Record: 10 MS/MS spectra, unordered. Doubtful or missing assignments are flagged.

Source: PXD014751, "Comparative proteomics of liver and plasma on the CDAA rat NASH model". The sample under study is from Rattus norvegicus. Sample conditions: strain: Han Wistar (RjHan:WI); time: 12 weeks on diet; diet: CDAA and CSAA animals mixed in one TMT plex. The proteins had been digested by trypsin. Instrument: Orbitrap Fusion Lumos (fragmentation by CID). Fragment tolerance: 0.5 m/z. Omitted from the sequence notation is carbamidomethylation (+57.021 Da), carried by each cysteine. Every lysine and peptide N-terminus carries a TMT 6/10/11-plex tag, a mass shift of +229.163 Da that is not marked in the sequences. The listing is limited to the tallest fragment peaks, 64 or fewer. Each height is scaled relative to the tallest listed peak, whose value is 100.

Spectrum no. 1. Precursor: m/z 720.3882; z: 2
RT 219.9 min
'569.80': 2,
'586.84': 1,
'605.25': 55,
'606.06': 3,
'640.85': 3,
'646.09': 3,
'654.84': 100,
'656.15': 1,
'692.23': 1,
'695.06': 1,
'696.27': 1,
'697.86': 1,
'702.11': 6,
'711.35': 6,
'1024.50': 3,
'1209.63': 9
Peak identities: b7 at 1024.50, b9 +NA at 1209.63, precursor-H2O 2+ at 711.35
Top hit: LGEYGFQNAVL
Est. probability: 0.90
Mass error: -2.8 ppm

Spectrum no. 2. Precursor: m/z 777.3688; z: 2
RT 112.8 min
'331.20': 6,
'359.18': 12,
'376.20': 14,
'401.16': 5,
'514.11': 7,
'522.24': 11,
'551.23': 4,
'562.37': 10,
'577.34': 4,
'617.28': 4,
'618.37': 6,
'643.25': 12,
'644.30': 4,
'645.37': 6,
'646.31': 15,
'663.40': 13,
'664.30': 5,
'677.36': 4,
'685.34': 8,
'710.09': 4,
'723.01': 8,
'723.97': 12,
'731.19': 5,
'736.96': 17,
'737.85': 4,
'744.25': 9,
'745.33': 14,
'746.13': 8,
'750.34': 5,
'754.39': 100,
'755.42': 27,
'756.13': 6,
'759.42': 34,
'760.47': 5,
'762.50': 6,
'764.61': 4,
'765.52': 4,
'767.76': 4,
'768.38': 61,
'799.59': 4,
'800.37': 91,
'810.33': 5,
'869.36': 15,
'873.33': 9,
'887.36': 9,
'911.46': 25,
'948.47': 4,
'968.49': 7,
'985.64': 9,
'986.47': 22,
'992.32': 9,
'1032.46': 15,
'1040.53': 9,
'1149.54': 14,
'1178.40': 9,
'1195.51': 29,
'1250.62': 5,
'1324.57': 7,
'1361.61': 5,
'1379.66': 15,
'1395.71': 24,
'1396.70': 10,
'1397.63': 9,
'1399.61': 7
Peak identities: y6 at 754.39, y7 +D at 869.36, y8 +Y at 1032.46, y9 +Y at 1195.51, b1 +E at 359.18, b2 +Y at 522.24, b3 +Y at 685.34, b4 +D at 800.37, b5 +S at 887.36, b6 +V at 986.47, b7 +Y at 1149.54, b8 +T at 1250.62, b9 +E at 1379.66, y4-NH3 at 551.23, b6-H2O at 968.49, b9-H2O at 1361.61, a1 at 331.20, precursor-H2O 2+ at 768.38, y6 iso1 at 755.42
Top hit: EYYDSVYTER
Est. probability: 0.99
Mass error: -1.2 ppm

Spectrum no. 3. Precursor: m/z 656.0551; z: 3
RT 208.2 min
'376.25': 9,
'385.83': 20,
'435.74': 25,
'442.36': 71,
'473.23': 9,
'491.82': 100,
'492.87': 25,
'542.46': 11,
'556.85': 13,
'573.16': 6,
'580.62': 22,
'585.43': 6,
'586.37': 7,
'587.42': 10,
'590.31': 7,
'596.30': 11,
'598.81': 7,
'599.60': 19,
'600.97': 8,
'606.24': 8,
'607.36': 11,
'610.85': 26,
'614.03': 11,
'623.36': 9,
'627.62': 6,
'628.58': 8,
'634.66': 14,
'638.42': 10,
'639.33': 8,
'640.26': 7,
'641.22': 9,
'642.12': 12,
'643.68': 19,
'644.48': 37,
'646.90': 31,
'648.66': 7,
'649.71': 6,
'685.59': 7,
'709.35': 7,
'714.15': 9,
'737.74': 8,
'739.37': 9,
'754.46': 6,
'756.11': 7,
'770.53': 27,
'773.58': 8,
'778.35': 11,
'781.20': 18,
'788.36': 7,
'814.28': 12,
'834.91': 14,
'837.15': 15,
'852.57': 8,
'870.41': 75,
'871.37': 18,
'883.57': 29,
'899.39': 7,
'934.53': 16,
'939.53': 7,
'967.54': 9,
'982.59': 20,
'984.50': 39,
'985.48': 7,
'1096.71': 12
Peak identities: y5 at 587.42, y6 +G at 644.48, y8 +PE at 870.41, y8 2+ at 435.74, y9 +N at 984.50, y10 2+ +V at 542.46, y11 2+ +L at 598.81, b5 at 770.53, b6 +L at 883.57, b6 2+ at 442.36, b7 +V at 982.59, b7 2+ at 491.82, b8 +N at 1096.71, y4-NH3 at 473.23, b14-H2O 2+ at 837.15, y8 iso1 at 871.37, y9 iso1 at 985.48
Top hit: NLSILLVNPEGPTLTR
Est. probability: 0.90
Mass error: -1.4 ppm

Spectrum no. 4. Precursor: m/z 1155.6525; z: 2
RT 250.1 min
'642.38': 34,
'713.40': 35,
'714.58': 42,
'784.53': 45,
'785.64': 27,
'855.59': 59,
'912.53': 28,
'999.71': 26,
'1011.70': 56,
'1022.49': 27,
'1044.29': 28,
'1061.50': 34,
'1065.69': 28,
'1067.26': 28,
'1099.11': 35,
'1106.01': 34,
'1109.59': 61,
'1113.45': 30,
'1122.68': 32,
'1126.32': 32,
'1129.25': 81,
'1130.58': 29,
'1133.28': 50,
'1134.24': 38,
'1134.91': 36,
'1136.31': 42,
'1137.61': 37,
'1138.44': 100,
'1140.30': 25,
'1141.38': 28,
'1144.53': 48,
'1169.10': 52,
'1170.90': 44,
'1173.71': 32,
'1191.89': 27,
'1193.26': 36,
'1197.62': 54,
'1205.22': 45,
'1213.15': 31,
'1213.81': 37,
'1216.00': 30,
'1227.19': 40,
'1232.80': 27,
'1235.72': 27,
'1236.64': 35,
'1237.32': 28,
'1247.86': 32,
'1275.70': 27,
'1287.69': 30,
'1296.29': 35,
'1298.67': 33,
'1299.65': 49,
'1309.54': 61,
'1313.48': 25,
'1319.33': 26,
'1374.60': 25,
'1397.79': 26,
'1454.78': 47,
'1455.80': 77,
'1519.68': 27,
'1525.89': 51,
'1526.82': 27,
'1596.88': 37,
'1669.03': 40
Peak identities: y6 at 1022.49, y8 +EF at 1298.67, y9 +V at 1397.79, y10 +G at 1454.78, y11 +A at 1525.89, y12 +A at 1596.88, b3 +WLL at 642.38, b4 +A at 713.40, b5 +A at 784.53, b6 +A at 855.59, b7 +G at 912.53, b8 +V at 1011.70, b10 +EF at 1287.69, b9-H2O at 1122.68, b5 iso1 at 785.64, y11 iso1 at 1526.82
Top hit: WLLAAAGVEFEEQFLK isolated at M+1
Est. probability: 0.99

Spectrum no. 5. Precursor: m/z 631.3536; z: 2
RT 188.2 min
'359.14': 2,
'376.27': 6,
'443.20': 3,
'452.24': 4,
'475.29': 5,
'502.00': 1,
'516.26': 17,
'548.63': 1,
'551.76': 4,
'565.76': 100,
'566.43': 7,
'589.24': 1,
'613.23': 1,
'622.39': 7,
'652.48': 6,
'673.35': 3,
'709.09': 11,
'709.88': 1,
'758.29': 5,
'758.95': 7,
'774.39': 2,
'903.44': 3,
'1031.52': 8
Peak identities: y3 +QVL at 359.14, y5 +TE at 589.24, b4 at 673.35, b5 +T at 774.39, b6 +E at 903.44, b7 +Q at 1031.52, precursor-H2O 2+ at 622.39
Top hit: VACITEQVL
Est. probability: 0.90
Mass error: -1.9 ppm

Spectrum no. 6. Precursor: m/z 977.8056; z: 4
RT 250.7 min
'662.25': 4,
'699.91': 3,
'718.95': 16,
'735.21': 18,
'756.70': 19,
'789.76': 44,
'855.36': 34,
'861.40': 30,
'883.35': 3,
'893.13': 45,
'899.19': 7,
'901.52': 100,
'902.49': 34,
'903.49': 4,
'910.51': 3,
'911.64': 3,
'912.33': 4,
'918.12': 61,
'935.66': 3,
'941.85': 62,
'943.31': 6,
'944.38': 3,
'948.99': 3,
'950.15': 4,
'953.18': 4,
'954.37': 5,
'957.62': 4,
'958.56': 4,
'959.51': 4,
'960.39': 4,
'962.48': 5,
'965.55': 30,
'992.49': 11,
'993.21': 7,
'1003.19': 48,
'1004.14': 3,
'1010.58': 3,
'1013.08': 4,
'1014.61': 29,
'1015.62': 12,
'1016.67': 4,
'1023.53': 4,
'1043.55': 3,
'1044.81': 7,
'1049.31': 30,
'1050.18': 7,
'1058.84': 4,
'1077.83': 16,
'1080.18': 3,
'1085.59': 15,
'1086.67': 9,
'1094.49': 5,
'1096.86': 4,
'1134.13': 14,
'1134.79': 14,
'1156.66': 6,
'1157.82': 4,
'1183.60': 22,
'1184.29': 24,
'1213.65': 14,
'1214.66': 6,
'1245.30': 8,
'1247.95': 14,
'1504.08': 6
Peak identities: y8 at 901.52, y9 +I at 1014.61, y10 +A at 1085.59, y11 +A at 1156.66, y12 +G at 1213.65, y19 2+ at 962.48, b9 2+ at 735.21, b14 2+ at 992.49, b15 2+ +I at 1049.31, b16 2+ +G at 1077.83, b17 2+ +L at 1134.13, b18 2+ +V at 1183.60, b19 2+ +Q at 1247.95, b25 2+ at 1504.08, y8 iso1 at 902.49, y9 iso1 at 1015.62, y10 iso1 at 1086.67, y11 iso1 at 1157.82, y12 iso1 at 1214.66
Top hit: GIFPPQLEKPTM(ox)AVIGLVQSLGAAIPTTDLQAR isolated at M+1
Est. probability: 0.85

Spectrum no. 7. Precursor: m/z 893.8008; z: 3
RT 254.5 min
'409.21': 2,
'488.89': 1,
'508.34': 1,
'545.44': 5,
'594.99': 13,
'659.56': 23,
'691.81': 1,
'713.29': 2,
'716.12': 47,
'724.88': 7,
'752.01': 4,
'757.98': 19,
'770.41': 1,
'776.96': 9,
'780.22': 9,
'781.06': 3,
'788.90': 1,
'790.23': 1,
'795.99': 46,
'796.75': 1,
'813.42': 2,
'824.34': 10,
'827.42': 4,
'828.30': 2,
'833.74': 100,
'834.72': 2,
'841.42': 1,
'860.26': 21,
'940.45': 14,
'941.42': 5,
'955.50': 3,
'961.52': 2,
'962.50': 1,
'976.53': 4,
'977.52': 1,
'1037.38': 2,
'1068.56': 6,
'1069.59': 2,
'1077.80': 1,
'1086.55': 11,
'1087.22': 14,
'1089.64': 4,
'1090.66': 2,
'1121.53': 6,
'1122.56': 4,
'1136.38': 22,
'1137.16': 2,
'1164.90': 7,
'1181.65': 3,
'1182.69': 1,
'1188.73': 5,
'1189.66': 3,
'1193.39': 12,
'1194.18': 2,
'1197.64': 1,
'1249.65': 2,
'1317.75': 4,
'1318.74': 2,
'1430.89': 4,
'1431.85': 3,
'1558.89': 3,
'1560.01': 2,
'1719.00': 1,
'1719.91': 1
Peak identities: y9 at 961.52, y10 +C at 1121.53, y11 +Q at 1249.65, b5 at 813.42, b6 +Y at 976.53, b7 +L at 1089.64, b8 +V at 1188.73, b8 2+ at 594.99, b9 +E at 1317.75, b9 2+ at 659.56, b10 +I at 1430.89, b10 2+ at 716.12, b11 +Q at 1558.89, b11 2+ at 780.22, b12 +C at 1719.00, b12 2+ at 860.26, b15 2+ +PEQ at 1037.38, b16 2+ +V at 1086.55, b17 2+ +V at 1136.38, b18 2+ +G at 1164.90, b19 2+ +G at 1193.39, b20 3+ +I at 833.74, y14 2+ or b19 3+ at 795.99, y9 iso1 at 962.50, b6 iso1 at 977.52, b7 iso1 at 1090.66, y10 iso1 at 1122.56, b8 iso1 at 1189.66, b9 iso1 at 1318.74, b10 iso1 at 1431.85, b11 iso1 at 1560.01, b12 iso1 at 1719.91
Top hit: LMEPIYLVEIQCPEQVVGGIY
Est. probability: 0.90
Mass error: -3.6 ppm

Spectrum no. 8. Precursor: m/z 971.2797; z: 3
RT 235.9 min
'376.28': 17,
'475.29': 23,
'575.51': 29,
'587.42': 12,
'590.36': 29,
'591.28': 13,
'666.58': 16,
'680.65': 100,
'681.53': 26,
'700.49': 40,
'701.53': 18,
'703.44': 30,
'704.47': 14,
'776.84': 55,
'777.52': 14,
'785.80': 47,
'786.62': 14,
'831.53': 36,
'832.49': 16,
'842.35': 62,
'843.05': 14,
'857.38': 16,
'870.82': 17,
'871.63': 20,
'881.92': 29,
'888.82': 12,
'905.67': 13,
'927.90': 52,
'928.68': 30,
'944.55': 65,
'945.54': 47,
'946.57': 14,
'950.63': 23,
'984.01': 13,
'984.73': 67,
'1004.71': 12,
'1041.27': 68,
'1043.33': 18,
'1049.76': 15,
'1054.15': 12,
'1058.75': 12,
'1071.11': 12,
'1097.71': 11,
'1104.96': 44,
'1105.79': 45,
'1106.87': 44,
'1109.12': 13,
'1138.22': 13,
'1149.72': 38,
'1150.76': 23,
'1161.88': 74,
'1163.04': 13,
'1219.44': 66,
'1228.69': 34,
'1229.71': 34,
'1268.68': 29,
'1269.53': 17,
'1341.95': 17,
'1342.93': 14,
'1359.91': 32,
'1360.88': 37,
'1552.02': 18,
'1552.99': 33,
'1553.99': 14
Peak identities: y1 +K at 376.28, y2 +V at 475.29, y3 +D at 590.36, y4 +I at 703.44, y5 +Q at 831.53, y6 +L at 944.55, y9 +GN(deam)I at 1229.71, y12 +PII at 1552.99, y14 2+ +PL at 881.92, b1 +K at 587.42, b2 +L at 700.49, b7 at 1149.72, b7 2+ at 575.51, b9 +PL at 1359.91, b9 2+ at 680.65, b11 2+ +PI at 785.80, b12 2+ +I at 842.35, b13 2+ +G at 870.82, b14 2+ +N(deam) at 927.90, b15 2+ +I at 984.73, b16 2+ +L at 1041.27, b17 2+ +Q at 1104.96, b18 2+ +I at 1161.88, b19 2+ +D at 1219.44, b20 2+ +V at 1268.68, y19-H2O 2+ at 1097.71, b9-H2O at 1341.95, b11-H2O at 1552.02, y3 iso1 at 591.28, b2 iso1 at 701.53, y4 iso1 at 704.47, y5 iso1 at 832.49, y6 iso1 at 945.54, b7 iso1 at 1150.76, b9-H2O iso1 at 1342.93, y12 iso1 at 1553.99
Top hit: KLPPGPTPLPIIGN(deam)ILQIDVK
Est. probability: 0.80

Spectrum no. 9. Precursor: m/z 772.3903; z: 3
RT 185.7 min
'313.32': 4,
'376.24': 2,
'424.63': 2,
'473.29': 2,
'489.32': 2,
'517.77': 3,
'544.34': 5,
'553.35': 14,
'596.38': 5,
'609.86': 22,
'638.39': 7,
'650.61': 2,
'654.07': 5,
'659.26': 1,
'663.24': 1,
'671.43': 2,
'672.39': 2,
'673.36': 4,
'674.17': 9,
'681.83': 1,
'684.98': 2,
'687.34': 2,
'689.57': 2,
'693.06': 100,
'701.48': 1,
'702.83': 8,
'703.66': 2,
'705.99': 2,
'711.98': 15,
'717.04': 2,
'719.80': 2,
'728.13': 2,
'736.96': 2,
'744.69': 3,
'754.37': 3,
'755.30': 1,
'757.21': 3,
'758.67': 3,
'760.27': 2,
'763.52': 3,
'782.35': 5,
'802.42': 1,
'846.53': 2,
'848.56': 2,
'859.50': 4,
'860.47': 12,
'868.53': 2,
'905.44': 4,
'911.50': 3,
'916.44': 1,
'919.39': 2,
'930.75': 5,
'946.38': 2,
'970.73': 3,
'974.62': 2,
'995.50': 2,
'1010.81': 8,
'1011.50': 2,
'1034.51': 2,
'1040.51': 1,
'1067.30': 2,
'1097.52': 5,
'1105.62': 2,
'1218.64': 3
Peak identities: y3 +KGY at 596.38, y4 +W at 782.35, y5 +E at 911.50, y7 +GE at 1097.52, b7 at 919.39, b8 2+ +D at 517.77, b9 2+ +A at 553.35, b10 +L at 1218.64, b10 2+ at 609.86, b11 2+ +G at 638.39, b12 2+ +E at 702.83, b14 2+ +EW at 860.47, b9-H2O 2+ at 544.34
Top hit: M(ox)ATEVAADALGEEWKGY
Est. probability: 0.90
Mass error: -2.9 ppm

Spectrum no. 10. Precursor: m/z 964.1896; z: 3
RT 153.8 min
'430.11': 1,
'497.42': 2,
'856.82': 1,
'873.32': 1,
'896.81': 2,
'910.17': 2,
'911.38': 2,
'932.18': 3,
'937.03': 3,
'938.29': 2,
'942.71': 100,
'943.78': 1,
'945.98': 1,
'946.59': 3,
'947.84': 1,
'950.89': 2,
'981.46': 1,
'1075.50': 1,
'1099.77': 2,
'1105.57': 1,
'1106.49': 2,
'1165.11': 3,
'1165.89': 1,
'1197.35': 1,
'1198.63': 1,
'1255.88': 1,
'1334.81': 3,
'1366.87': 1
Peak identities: none
Top hit: SIVVANYEESIKM(ox)PINEPAPGR isolated at M+2
Est. probability: 0.70